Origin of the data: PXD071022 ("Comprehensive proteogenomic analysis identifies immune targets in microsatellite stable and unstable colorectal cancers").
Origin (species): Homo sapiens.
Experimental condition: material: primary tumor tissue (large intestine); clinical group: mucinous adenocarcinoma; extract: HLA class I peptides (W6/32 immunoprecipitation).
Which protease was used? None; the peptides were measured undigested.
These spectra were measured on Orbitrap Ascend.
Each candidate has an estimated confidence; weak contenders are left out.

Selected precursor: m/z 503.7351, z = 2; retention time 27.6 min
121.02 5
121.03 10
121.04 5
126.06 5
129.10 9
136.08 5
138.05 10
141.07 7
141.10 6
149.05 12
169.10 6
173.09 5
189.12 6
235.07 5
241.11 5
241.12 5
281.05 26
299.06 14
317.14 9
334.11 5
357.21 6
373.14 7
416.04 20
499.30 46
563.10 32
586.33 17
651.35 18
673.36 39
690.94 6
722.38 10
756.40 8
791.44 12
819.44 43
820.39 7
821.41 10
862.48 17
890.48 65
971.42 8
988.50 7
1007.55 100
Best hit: GEM[Oxidation]SSPQRV (confidence 0.99)
Elemental formula: C39H67N13O16S; Precursor mass error: +0.7 ppm; Share of listed intensity explained: 18%; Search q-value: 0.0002; Species: Homo sapiens; Residues whose order the peaks leave open: G1-M3, P6-V9
Fragment annotation:
334.11	b(3)
499.30	y(4)
586.33	y(5)
673.36	y(6)
756.40	y(7)-64